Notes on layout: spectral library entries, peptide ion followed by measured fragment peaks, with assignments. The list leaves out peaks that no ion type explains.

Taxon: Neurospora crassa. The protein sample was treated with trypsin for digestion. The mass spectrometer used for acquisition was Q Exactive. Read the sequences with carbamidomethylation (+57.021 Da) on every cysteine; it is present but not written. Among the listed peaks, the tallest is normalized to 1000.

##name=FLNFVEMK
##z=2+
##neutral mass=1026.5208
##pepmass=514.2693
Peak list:
- 102.056/32 "imm(E)"
- 104.053/51 "imm(M)"
- 120.081/1000 "imm(F)"
- 129.103/222 "y1-18"
- 130.087/84 "y1-17"
- 147.113/140 "y1"
- 201.123/56 "int VE-28"
- 219.149/28 "int FV-28"
- 228.135/37 "int LN"
- 229.119/55 "int VE"
- 233.165/284 "a2"
- 234.124/91 "int NF-28"
- 247.144/27 "int FV"
- 261.161/46 "b2"
- 262.119/94 "int NF"
- 278.154/134 "y2"
- 361.188/89 "int NFV"
- 375.203/30 "b3"
- 376.189/26 "int FVE"
- 389.186/100 "y3-18"
- 407.198/48 "y3"
- 490.230/47 "int NFVE"
- 506.265/64 "y4"
- 653.336/36 "y5"
- 767.377/81 "y6"
Assignment confidence: very high